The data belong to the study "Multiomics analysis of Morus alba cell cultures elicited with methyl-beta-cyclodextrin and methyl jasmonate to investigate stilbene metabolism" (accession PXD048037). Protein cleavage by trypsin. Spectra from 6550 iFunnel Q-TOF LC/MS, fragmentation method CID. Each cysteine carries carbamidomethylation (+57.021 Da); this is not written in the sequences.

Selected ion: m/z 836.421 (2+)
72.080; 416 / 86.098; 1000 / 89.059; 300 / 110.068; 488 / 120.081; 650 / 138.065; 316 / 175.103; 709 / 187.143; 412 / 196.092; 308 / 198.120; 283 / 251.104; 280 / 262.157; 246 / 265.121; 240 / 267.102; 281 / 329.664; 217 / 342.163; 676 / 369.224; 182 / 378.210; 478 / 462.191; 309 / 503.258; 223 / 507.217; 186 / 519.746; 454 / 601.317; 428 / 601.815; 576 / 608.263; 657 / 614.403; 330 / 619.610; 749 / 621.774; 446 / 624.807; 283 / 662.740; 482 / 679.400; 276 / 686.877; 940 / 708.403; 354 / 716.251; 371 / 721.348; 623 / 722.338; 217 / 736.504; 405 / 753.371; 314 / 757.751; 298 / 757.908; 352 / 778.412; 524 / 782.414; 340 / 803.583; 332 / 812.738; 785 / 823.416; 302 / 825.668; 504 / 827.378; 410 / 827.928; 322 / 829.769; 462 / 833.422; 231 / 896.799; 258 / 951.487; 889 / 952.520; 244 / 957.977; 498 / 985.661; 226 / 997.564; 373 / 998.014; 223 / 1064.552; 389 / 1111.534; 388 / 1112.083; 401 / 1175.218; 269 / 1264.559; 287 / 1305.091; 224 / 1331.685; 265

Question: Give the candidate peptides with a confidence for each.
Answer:
  [Formyl]-EAIEHLGADSFLVSR | probable, 85%

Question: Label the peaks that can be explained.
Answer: Imm-V (72.080), Imm-L/I (86.098), Imm-H (110.068), Imm-F (120.081), b3 (342.163), y11++ (601.317), y11++ iso1 (601.815), b5 (608.263), y6 (708.403), b6 (721.348), y14++ (757.908), y7 (823.416), y9 (951.487), y10 (1064.552)

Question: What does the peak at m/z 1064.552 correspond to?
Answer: The peak at m/z 1064.552 is assigned to y10, which represents the last 10 residues (LGADSFLVSR), charge 1+.

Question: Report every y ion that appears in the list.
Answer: y6, y7, y9, y10, y11 and y14.

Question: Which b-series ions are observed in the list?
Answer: b3, b5 and b6.